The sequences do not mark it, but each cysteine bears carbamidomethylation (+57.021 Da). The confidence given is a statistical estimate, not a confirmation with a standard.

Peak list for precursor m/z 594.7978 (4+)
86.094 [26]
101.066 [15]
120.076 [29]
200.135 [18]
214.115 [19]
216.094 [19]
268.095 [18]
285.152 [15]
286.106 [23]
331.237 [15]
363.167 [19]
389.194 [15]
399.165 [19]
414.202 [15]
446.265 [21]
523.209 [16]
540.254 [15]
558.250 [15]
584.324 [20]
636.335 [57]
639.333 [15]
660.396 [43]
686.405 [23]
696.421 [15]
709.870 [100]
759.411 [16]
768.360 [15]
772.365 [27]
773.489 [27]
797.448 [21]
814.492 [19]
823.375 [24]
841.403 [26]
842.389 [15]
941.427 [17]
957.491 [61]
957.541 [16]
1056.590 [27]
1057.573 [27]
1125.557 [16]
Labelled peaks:
- y3, 331.237
- y4, 446.265
- y6, 696.421
- y7, 797.448
- y8, 957.491
- y11++, 636.335
- y12++, 709.870
- y13++, 759.411
- b2, 214.115
- b3, 285.152
- b4, 414.202
- b6, 558.250
- b8, 772.365
- b6-H2O, 540.254
- b10-NH3, 941.427
- internal FSQ, 363.167
- imm. L/I, 86.094
Ranked matches:
1) VNAEGSVDSVFSQVCTHLDALK	probable, 90%
Molecular formula: C101H162N28O36S; Precursor error: +8.1 ppm; Matched intensity: 49%; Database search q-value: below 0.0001; Protein's organism: Homo sapiens; Precursor neutral mass: 2375.162 Da; Residues the ladder does not order: V1-N2, G5-S6, V7-D8, S12-V14, H17-L18, A20-K22

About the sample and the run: The sample under study is from Homo sapiens. Deep proteome profiling of a human induced pluripotent stem cell line by single-shot LC-MS/MS on a two-meter monolithic silica C18 capillary column without prefractionation. there are no experimental groups. Recorded for this sample: strain: 414C2 induced pluripotent stem cell line; material: cells. Enzyme used for proteolysis: trypsin. Mass spectrometer used: TripleTOF 5600.